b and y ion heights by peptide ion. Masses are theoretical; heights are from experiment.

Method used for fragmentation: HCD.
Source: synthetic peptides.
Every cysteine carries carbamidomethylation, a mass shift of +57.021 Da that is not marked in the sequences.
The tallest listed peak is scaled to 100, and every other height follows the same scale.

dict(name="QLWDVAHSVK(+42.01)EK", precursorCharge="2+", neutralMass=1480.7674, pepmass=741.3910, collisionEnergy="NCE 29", masses=[147.113,242.150,428.229,446.261,543.256,545.329,620.820,632.361,677.362,769.420,840.457,939.526,1054.553,1240.632], heights=[36,42,16,37,9,15,58,50,9,58,100,33,61,96], ion=["y(1)","b(2)","b(3)","y(3)","b(4)","y(4)","y(10)(2+)","y(5)","y(11)(2+)","y(6)","y(7)","y(8)","y(9)","y(10)"])

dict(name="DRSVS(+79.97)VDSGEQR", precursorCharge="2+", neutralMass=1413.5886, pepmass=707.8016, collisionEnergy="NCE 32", masses=[175.119,272.135,303.178,359.167,458.236,489.242,576.274,691.301,790.369,839.329,957.367,1112.426,1240.484], heights=[18,13,57,7,12,6,100,22,24,11,5,6,3], ion=["y(1)","b(2)","y(2)","b(3)","b(4)","y(4)","y(5)","y(6)","y(7)","b(7)","y(8)","b(10)","b(11)"])

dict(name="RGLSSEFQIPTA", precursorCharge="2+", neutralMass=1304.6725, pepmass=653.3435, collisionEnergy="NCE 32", masses=[191.103,288.155,389.198,401.239,453.227,501.278,509.769,630.321,777.389,905.448,1018.532], heights=[13,100,4,5,2,1,1,24,10,51,73], ion=["y(2)","y(3)","b(7)(2+)","y(4)","b(8)(2+)","b(5)","b(9)(2+)","b(6)","b(7)","b(8)","b(9)"])

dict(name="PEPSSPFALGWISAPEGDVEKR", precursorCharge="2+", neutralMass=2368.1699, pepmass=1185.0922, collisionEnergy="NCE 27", masses=[175.119,227.103,303.214,324.155,498.219,531.325,703.373,742.341,813.378,832.416,926.462,929.469,936.486,980.002,983.483,1000.506,1072.045,1087.538,1136.566,1169.563,1200.622,1282.647,1369.679,1386.701,1440.716,1443.723,1556.807,1627.844,1871.965], heights=[8,9,5,3,6,11,9,3,6,3,10,33,14,6,4,9,100,31,5,10,20,8,4,10,7,34,13,7,12], ion=["y(1)","b(2)","y(2)","b(3)","b(5)","y(4)","y(6)","b(7)","b(8)","y(7)","b(9)","y(8)","y(17)(2+)","y(18)(2+)","b(10)","y(9)","y(20)(2+)","y(10)","y(21)(2+)","b(11)","y(11)","b(12)","b(13)","y(12)","b(14)","y(13)","y(14)","y(15)","y(17)"])

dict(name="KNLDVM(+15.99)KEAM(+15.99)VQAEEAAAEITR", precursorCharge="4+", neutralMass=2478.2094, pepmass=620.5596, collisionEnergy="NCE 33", masses=[175.119,276.167,295.169,330.687,356.229,389.251,398.195,423.231,431.218,471.256,473.904,497.583,518.293,523.271,570.325,588.293,589.330,594.796,596.789,644.331,646.323,660.367,710.352,717.360,731.405,745.871,746.364,810.392,860.447,874.913,910.432,989.490,1045.535,1060.527], heights=[92,18,5,3,5,46,8,1,3,11,5,7,61,12,12,5,100,7,24,5,17,59,17,9,33,13,16,18,17,16,8,7,4,4], ion=["y(1)","y(2)","y(5)(2+)","y(6)(2+)","b(3)","y(3)","b(10)(3+)","b(7)(2+)","b(11)(3+)","b(4)","b(12)(3+)","b(13)(3+)","y(4)","b(9)(2+)","b(5)","y(16)(3+)","y(5)","y(11)(2+)","b(10)(2+)","y(12)(2+)","b(11)(2+)","y(6)","b(12)(2+)","b(6)","y(7)","b(13)(2+)","y(20)(3+)","b(14)(2+)","y(8)","b(15)(2+)","b(16)(2+)","y(9)","b(9)","y(10)"])

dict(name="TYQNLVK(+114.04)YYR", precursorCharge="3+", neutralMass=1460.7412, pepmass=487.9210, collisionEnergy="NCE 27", masses=[175.119,251.126,265.118,338.182,372.195,421.730,478.272,501.246,507.220,535.293,562.790,599.322,620.304,680.854,719.372,743.383,842.452,955.536,1069.579], heights=[11,1,16,23,29,21,9,71,19,5,3,16,28,13,5,100,31,11,9], ion=["y(1)","y(3)(2+)","b(2)","y(2)","y(4)(2+)","y(5)(2+)","y(6)(2+)","y(3)","b(4)","y(7)(2+)","b(8)(2+)","y(8)(2+)","b(5)","y(9)(2+)","b(6)","y(4)","y(5)","y(6)","y(7)"])

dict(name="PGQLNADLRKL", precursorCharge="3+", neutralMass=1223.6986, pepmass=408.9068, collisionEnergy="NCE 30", masses=[132.102,155.081,208.653,260.197,265.195,283.140,322.708,358.227,396.224,415.248,416.298,471.790,510.267,529.382,535.819,547.309,564.330,644.409,696.331,715.446,829.489,942.573], heights=[33,16,5,11,75,100,10,14,30,16,40,16,21,73,8,13,36,67,14,43,40,24], ion=["y(1)","b(2)","y(3)(2+)","y(2)","y(4)(2+)","b(3)","y(5)(2+)","y(6)(2+)","b(4)","y(7)(2+)","y(3)","y(8)(2+)","b(5)","y(4)","y(9)(2+)","b(10)(2+)","y(10)(2+)","y(5)","b(7)","y(6)","y(7)","y(8)"])

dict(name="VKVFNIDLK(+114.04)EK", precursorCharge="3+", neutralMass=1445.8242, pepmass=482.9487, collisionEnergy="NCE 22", masses=[147.113,228.171,276.155,294.679,316.192,327.239,351.221,373.706,408.734,430.248,465.276,474.307,487.269,518.293,560.803,586.345,588.350,610.338,631.377,650.867,674.385,701.434,746.404,816.461,859.488,929.545,973.531], heights=[7,17,19,7,10,3,11,17,36,9,3,5,5,61,7,13,40,22,63,3,20,11,100,32,6,3,5], ion=["y(1)","b(2)","y(2)","b(5)(2+)","y(4)(2+)","b(3)","b(6)(2+)","y(5)(2+)","b(7)(2+)","y(6)(2+)","b(8)(2+)","b(4)","y(7)(2+)","y(3)","y(8)(2+)","b(9)(2+)","b(5)","y(9)(2+)","y(4)","b(10)(2+)","y(10)(2+)","b(6)","y(5)","b(7)","y(6)","b(8)","y(7)"])

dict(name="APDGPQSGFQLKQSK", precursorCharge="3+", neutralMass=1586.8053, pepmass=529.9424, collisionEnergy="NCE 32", masses=[147.113,169.097,234.145,284.124,302.195,341.146,362.203,366.224,439.758,468.269,490.298,511.785,566.257,575.814,603.382,624.341,652.852,710.365,731.441,758.891,857.379,878.509,935.531,985.437,1022.563,1150.621], heights=[8,19,17,13,4,9,17,4,6,8,28,17,6,8,34,49,100,96,19,23,4,9,23,4,30,4], ion=["y(1)","b(2)","y(2)","b(3)","y(5)(2+)","b(4)","y(3)","y(6)(2+)","y(7)(2+)","y(8)(2+)","y(4)","y(9)(2+)","b(6)","y(10)(2+)","y(5)","y(11)(2+)","y(12)(2+)","y(13)(2+)","y(6)","y(14)(2+)","b(9)","y(7)","y(8)","b(10)","y(9)","y(10)"])

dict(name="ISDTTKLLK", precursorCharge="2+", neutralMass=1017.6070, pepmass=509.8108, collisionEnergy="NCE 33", masses=[147.113,201.123,260.197,316.150,352.239,373.281,409.753,417.198,453.269,501.376,518.246,602.424,646.341,703.471,759.425,818.498,872.509,905.530], heights=[30,22,17,4,6,8,11,2,39,7,1,11,21,20,24,46,3,100], ion=["y(1)","b(2)","y(2)","b(3)","y(6)(2+)","y(3)","y(7)(2+)","b(4)","y(8)(2+)","y(4)","b(5)","y(5)","b(6)","y(6)","b(7)","y(7)","b(8)","y(8)"])

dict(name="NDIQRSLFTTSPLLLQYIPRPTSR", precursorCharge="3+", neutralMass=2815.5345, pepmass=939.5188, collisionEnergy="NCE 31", masses=[175.119,460.251,713.405,922.025,995.560,1095.618,1263.633], heights=[100,33,33,33,33,67,67], ion=["y(1)","y(4)","y(6)","y(16)(2+)","y(17)(2+)","y(19)(2+)","b(11)"])

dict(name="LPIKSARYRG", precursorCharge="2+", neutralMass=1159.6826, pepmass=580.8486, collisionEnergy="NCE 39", masses=[211.144,324.228,395.204,419.238,475.780,524.307,543.333,709.374,837.469,950.553,1047.606], heights=[50,6,6,9,5,100,5,11,14,11,6], ion=["b(2)","b(3)","y(3)","y(7)(2+)","y(8)(2+)","y(9)(2+)","b(9)(2+)","y(6)","y(7)","y(8)","y(9)"])